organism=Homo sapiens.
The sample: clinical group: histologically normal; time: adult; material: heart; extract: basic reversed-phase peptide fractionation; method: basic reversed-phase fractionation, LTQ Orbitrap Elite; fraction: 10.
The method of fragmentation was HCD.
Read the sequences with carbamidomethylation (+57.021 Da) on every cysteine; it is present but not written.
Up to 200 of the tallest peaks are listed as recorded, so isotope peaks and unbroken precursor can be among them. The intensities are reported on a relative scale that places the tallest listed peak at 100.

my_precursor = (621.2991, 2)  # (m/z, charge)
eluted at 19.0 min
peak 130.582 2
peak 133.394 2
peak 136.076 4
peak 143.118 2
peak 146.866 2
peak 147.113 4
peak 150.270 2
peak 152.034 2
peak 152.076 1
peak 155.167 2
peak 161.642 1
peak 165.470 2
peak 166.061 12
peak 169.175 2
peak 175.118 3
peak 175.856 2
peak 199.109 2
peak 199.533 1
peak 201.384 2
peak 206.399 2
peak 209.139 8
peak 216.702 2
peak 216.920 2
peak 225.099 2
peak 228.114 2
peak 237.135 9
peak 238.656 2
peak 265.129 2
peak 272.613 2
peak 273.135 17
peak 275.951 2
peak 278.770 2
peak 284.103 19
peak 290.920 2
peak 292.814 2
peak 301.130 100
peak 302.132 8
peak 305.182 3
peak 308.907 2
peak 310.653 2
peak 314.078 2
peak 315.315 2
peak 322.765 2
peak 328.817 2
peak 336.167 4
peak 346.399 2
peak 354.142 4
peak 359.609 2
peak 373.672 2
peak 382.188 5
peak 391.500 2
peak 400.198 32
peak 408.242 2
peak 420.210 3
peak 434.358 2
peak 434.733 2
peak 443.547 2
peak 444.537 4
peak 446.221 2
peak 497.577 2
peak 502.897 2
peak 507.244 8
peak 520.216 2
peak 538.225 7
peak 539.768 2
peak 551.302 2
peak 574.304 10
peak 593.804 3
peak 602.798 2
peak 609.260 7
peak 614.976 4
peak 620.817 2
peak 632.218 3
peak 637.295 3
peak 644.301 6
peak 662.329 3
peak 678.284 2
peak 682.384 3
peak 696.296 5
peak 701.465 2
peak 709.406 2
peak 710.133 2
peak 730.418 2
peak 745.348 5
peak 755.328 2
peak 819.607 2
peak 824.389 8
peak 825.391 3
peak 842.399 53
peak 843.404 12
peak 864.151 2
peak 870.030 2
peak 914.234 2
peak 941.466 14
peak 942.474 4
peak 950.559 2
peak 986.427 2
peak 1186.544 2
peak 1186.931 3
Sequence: YHVPTHSDASK (99%)
Mods: none
Calculated mass: 1240.5836 Da
Intensity explained: 64%
Cleavages seen: 9 of 10
Stretches of unproven order: A9-S10
Assignments: 301.130 (b2); 842.399 (y8); 400.198 (b3); 273.135 (a2); 941.466 (y9); 843.404 (y8+i); 237.135 (HV internal); 824.389 (y8-H2O); 507.244 (y5); 302.132 (b2+i); 209.139 (HV-CO internal); 609.260 (PTHSDA internal); 538.225 (PTHSD internal); 644.301 (y6); 745.348 (y7); 382.188 (b3-H2O); 147.113 (y1); 336.167 (PTH internal); 136.076 (imm(Y)); 942.474 (y9+i); 420.210 (y4); 825.391 (y8-H2O+i); 305.182 (y3); 539.768 (y10²⁺); 199.109 (PT internal); 225.099 (HS internal)